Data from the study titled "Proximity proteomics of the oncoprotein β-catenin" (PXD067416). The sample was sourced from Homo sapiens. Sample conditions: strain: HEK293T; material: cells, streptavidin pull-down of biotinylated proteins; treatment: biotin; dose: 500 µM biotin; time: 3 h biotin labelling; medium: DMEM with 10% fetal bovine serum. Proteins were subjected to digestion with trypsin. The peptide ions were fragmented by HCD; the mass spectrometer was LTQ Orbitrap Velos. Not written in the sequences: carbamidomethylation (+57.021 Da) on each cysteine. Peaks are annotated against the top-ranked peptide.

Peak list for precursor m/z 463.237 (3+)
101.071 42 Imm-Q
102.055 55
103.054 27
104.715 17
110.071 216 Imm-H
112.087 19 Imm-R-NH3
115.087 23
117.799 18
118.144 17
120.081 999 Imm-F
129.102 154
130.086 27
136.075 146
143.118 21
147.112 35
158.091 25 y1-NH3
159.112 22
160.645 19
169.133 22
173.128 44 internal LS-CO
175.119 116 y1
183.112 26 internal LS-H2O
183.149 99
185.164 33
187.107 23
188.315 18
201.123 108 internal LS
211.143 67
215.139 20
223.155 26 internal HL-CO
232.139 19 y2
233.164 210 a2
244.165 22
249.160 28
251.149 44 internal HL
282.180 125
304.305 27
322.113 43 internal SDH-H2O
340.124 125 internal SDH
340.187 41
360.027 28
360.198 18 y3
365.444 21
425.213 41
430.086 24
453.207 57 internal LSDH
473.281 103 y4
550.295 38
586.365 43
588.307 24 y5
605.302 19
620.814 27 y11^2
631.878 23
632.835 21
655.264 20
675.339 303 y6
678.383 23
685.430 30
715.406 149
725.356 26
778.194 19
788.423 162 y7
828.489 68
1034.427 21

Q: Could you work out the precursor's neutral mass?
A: From (m/z − 1.00728) × 3 we get 1386.689 Da.

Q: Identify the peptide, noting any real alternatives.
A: FLSDHLSDLQGR
Estimated probability: 0.99